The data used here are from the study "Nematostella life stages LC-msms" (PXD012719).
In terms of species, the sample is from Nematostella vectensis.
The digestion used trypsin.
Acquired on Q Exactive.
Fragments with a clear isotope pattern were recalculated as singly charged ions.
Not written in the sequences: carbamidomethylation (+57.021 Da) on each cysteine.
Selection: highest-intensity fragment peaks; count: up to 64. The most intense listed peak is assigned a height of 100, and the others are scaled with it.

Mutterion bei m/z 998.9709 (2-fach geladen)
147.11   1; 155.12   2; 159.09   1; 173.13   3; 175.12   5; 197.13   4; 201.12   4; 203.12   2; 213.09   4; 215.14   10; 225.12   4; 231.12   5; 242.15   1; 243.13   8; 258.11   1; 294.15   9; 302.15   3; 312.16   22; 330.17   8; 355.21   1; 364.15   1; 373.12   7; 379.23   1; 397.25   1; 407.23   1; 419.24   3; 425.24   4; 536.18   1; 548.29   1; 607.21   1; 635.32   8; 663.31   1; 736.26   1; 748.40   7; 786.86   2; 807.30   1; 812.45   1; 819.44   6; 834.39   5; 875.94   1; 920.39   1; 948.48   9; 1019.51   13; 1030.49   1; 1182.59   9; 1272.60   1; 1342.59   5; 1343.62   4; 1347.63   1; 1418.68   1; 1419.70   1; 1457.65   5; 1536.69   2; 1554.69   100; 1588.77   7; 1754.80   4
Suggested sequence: EISLPDCYAEALSEMLR
Certainty: 99%
Mods: only the fixed ones; Molecular formula: C85H137N21O30S2; Calculated monoisotopic mass: 1995.9282 Da; Mass error: -0.5 ppm; Explained intensity: 81%; Bond coverage: 14 of 16; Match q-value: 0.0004; Order not shown by the fragments: E1-I2, M15-L16
Fragment matches:
- y1+, 175.12
- y3+, 419.24
- y4+, 548.29
- y5+, 635.32
- y6+, 748.40
- y7+, 819.44
- y8+, 948.48
- y9+, 1019.51
- y10+, 1182.59
- y11+, 1342.59
- y12+, 1457.65
- y13+, 1554.69
- y14++, 834.39
- y15+, 1754.80
- b2+, 243.13
- b3+, 330.17
- y13-H2O+, 1536.69
- b2-H2O+, 225.12
- b3-H2O+, 312.16
- b4-H2O+, 425.24
- a2+, 215.14
- internal IS-CO, 173.13
- internal IS, 201.12
- internal PD, 213.09
- internal YAE, 364.15
- internal PDC, 373.12
- internal PDCY, 536.18
- internal PDCYAE, 736.26